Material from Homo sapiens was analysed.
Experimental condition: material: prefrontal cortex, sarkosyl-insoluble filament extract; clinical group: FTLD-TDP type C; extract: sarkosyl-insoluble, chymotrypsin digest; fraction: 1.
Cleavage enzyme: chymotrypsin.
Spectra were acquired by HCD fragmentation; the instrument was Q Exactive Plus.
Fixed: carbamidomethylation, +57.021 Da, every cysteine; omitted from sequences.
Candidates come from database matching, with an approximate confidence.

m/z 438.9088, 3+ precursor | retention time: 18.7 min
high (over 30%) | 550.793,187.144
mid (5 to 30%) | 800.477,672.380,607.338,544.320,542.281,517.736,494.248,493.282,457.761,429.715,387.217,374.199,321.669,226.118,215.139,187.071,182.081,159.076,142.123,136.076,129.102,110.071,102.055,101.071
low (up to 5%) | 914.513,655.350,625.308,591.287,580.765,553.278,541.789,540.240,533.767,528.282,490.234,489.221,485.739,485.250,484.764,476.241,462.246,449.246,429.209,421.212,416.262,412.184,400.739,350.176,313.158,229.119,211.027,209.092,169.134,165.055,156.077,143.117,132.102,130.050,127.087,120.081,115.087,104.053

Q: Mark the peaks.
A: 187.144 a_2, 550.793 y_9++, 672.380 y_5, 542.281 y_9-NH3++, 101.071 imm(Q), 544.320 y_4, 493.282 y_8++, 215.139 b_2, 159.076 internal DA-CO, 457.761 y_7++, 607.338 y_10++, 800.477 y_6, 187.071 internal DA, 400.739 y_6++, 416.262 y_3, 484.764 y_8-NH3++, 541.789 y_9-H2O++, 655.350 y_5-NH3, 528.282 b_9++, 429.209 internal DANK, 132.102 y_1, 449.246 y_7-NH3++, 914.513 y_7, 229.119 internal ID

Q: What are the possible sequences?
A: TIDANKQQRQL
How sure: 99%

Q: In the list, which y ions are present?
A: y1, y3, y4, y5, y6, y7, y8, y9 and y10.